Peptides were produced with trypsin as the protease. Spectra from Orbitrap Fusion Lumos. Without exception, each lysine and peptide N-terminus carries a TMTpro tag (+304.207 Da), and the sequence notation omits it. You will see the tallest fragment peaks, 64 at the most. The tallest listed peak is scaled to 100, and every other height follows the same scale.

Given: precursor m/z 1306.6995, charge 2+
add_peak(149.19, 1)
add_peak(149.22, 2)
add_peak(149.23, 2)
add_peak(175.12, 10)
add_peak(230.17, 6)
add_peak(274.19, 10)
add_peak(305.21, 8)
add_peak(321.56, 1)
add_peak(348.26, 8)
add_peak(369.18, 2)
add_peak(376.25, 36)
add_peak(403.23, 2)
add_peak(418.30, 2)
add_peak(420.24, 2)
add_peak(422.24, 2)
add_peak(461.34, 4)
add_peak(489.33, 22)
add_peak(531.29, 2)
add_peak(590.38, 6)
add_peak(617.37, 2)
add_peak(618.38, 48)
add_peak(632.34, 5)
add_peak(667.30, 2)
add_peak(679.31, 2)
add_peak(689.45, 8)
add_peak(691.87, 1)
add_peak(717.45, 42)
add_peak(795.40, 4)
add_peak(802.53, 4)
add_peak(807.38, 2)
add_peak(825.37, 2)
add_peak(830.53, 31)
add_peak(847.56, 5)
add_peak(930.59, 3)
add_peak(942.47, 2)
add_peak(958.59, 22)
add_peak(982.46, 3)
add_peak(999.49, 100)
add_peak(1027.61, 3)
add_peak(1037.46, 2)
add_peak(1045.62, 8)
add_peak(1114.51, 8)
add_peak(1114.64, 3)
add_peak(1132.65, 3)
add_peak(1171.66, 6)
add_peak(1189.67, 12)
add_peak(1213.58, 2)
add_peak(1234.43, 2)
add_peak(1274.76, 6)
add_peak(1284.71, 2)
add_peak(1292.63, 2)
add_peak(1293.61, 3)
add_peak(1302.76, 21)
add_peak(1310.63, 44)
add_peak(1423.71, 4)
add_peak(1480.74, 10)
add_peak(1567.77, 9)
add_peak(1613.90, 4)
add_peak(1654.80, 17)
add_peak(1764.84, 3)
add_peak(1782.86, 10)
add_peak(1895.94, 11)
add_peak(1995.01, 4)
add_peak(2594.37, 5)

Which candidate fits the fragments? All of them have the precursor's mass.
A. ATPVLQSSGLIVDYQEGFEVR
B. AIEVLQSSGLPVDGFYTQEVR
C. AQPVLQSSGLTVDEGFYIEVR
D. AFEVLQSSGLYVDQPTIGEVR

B
Tally of matched b and y ions: 4 for A, 29 for B, 4 for C and 4 for D.

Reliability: 99%
Marked peaks:
175.12 y1
274.19 y2
403.23 y3
531.29 y4
632.34 y5
795.40 y6
942.47 y7
999.49 y8
1114.51 y9
1213.58 y10
1310.63 y11
1423.71 y12
1480.74 y13
1567.77 y14
1654.80 y15
1782.86 y16
1895.94 y17
1995.01 y18
376.25 b1
489.33 b2
618.38 b3
717.45 b4
830.53 b5
958.59 b6
1045.62 b7
1132.65 b8
1189.67 b9
1302.76 b10
1613.90 b13
982.46 y8-NH3
1292.63 y11-H2O
1293.61 y11-NH3
1764.84 y16-H2O
1027.61 b7-H2O
1114.64 b8-H2O
1171.66 b9-H2O
348.26 a1
461.34 a2
590.38 a3
689.45 a4
802.53 a5
930.59 a6
1274.76 a10
369.18 PVDG internal
305.21 intact tag